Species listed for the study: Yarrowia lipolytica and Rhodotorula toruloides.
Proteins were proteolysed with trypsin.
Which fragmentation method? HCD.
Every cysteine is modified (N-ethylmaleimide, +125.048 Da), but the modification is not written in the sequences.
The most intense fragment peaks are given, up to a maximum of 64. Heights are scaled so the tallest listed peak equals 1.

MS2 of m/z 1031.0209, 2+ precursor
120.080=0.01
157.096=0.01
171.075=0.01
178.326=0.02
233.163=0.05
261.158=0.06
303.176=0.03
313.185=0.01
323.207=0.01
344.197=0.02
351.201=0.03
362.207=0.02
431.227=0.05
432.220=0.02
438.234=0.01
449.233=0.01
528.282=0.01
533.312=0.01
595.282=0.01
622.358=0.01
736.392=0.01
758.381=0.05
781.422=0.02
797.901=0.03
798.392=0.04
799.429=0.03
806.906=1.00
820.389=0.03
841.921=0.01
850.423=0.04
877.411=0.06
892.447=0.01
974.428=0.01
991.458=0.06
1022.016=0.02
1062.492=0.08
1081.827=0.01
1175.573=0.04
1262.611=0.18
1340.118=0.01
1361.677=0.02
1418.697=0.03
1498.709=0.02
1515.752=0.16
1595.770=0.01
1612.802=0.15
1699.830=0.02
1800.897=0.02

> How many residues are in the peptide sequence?
19 residues long.

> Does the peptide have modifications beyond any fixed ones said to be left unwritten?
Nope.

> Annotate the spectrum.
303.176 = y2 | 432.220 = y3 | 595.282 = y4 | 820.389 = y6 | 877.411 = y7 | 991.458 = y8 | 1062.492 = y9 | 1175.573 = y10 | 1262.611 = y11 | 1361.677 = y12 | 1418.697 = y13 | 1515.752 = y14 | 758.381 = y14 2+ | 1612.802 = y15 | 806.906 = y15 2+ | 1699.830 = y16 | 850.423 = y16 2+ | 1800.897 = y17 | 261.158 = b2 | 362.207 = b3 | 449.233 = b4 | 799.429 = b8 | 974.428 = y8-NH3 | 1498.709 = y14-NH3 | 1595.770 = y15-NH3 | 797.901 = y15-H2O 2+ | 798.392 = y15-NH3 2+ | 344.197 = b3-H2O | 431.227 = b4-H2O | 528.282 = b5-H2O | 781.422 = b8-H2O | 233.163 = a2 | 1022.016 = precursor-H2O 2+ | 157.096 = internal GV | 351.201 = internal PPGV | 438.234 = internal PPGVS | 120.080 = imm F

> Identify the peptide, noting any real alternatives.
IFTSPPGVSLANGPQYEQR (confidence 99%)